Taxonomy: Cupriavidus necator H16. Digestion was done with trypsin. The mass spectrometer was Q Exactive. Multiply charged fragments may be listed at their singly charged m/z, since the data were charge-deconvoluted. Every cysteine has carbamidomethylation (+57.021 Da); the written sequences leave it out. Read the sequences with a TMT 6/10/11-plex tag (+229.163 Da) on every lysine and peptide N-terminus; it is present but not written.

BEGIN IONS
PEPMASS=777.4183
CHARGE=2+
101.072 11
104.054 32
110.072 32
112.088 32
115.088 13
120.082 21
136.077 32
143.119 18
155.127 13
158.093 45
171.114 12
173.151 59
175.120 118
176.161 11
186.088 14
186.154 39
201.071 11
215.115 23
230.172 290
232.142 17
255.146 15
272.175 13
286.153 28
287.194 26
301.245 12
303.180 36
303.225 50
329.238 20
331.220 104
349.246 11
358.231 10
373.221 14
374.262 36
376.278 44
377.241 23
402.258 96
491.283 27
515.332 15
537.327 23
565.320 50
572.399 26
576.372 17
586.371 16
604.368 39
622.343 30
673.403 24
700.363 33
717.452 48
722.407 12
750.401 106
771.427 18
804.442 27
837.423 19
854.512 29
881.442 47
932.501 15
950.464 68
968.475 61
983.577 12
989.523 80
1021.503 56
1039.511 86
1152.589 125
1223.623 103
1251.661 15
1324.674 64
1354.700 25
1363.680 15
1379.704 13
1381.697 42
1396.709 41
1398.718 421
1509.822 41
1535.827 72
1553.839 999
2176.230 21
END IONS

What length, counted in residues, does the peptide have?
A total of 13 residues.

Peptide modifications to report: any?
No modifications to list.

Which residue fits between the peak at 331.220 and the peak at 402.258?
With a residue mass of 71.037, alanine (A) matches the gap of 71.038.

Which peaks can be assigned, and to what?
1553.839 is precursor; 230.172 is tag ion; 1152.589 is b9; 175.120 is y1; 750.401 is b5; 331.220 is b1; 1223.623 is y12; 402.258 is b2; 1039.511 is b8; 989.523 is y10; 950.464 is b7-H2O; 968.475 is b7; 1021.503 is b8-H2O; 303.225 is a1; 565.320 is b3; 881.442 is b6; 158.093 is y1-NH3; 303.180 is y3; 374.262 is a2; 136.077 is Y immonium; 112.088 is R-NH3 immonium; 104.054 is M immonium; 622.343 is b4; 286.153 is y3-NH3; 804.442 is y8; 673.403 is y7; 215.115 is y2-NH3; 537.327 is a3; 232.142 is y2; 586.371 is y6; 1251.661 is b10; 515.332 is y5; 932.501 is y9; 722.407 is a5; 101.072 is Q immonium

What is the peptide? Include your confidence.
TAYGQMSALVAGR
Assignment confidence: 0.99

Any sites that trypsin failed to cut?
There are none.